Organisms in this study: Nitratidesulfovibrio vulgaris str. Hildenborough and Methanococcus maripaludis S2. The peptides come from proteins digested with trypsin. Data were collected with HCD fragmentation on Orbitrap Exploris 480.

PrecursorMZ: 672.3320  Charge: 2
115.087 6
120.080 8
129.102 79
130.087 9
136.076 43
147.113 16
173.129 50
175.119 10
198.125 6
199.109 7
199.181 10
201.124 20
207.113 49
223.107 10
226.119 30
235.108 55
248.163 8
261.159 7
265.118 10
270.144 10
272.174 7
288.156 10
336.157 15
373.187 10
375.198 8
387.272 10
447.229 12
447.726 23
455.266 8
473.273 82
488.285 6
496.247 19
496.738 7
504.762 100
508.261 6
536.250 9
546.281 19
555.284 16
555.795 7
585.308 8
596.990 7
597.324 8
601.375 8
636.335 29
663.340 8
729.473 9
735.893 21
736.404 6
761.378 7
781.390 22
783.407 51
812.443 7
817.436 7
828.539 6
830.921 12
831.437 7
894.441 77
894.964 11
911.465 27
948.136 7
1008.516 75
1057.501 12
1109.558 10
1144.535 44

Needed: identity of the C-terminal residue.
That is lysine (K).

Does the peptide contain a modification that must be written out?
No, none.

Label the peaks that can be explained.
y1 +K 147.113
y2 +T 248.163
y5 +PGA 473.273
y6 +Y 636.335
y7 +F 783.407
y8 +Q 911.465
y9 +P 1008.516
y9^2+ 504.762
y10 +T 1109.558
y10^2+ 555.284
b2 +AY 235.108
b3 +T 336.157
y1-18 129.102
y1-17 130.087
y5-18 455.266
y8-17 894.441
y8-18^2+ 447.229
y8-17^2+ 447.726
y9-17^2+ 496.247
y10-18^2+ 546.281
a2 207.113
int. PQ-28 198.125
int. TP 199.109
int. PQ 226.119
int. YT 265.118
int. PQF 373.187
int. PQFY 536.250
imm(F) 120.080
imm(Y) 136.076

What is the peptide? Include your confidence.
AYTPQFYPGATK
P(correct): 0.90
Lower-ranked matches: n/a